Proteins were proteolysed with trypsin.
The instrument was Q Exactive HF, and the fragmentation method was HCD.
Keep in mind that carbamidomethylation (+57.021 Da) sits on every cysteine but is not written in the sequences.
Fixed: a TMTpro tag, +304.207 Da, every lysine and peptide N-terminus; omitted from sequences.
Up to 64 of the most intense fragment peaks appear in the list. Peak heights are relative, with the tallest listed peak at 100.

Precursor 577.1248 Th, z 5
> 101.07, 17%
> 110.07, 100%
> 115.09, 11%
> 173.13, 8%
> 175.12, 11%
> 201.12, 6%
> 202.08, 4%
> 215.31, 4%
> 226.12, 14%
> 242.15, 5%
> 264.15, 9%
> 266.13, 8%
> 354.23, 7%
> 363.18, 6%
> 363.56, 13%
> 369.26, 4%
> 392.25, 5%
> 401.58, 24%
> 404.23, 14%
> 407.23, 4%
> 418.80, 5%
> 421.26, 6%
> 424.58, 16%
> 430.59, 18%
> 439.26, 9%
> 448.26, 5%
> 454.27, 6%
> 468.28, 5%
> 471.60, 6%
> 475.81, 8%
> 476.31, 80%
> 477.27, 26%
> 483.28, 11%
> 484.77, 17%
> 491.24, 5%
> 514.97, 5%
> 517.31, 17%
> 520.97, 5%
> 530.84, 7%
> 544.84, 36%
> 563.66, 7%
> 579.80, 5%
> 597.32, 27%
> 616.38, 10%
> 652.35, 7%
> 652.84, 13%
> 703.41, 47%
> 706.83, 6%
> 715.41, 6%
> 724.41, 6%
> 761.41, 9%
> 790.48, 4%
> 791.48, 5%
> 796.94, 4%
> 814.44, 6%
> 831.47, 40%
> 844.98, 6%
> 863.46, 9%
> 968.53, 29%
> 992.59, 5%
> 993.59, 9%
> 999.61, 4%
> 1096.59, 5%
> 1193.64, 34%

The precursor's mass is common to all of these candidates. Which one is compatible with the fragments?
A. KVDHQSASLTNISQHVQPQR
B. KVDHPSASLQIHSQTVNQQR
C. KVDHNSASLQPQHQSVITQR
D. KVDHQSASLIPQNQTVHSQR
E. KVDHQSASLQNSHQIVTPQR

C (KVDHNSASLQPQHQSVITQR). Series b and y, matched ions: 6 for A, 6 for B, 26 for C, 7 for D and 8 for E.

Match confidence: very strong
Peak identities:
m/z 101.07: immonium Q
m/z 110.07: immonium H
m/z 173.13: internal-SL-28
m/z 175.12: y1
m/z 201.12: internal-SL
m/z 202.08: internal-NS
m/z 226.12: internal-QP
m/z 242.15: internal-LQ
m/z 266.13: internal-QH
m/z 363.18: internal-PQH
m/z 363.56: b4^3+
m/z 369.26: b1^2+
m/z 401.58: b5^3+
m/z 404.23: y3
m/z 407.23: y7-18^2+
m/z 418.80: b2^2+
m/z 430.59: b6^3+
m/z 454.27: b7^3+
m/z 476.31: b3^2+
m/z 483.28: b8^3+
m/z 484.77: y8^2+
m/z 491.24: internal-QPQH
m/z 517.31: y4
m/z 520.97: b9^3+
m/z 544.84: b4^2+
m/z 563.66: b10^3+
m/z 597.32: y10^2+
m/z 616.38: y5
m/z 652.35: y11-18^2+
m/z 652.84: y11-17^2+
m/z 703.41: y6
m/z 715.41: b8-18^2+
m/z 724.41: b8^2+
m/z 761.41: y13^2+
m/z 796.94: y14^2+
m/z 814.44: y7-17
m/z 831.47: y7
m/z 844.98: b10^2+
m/z 968.53: y8
m/z 1096.59: y9
m/z 1193.64: y10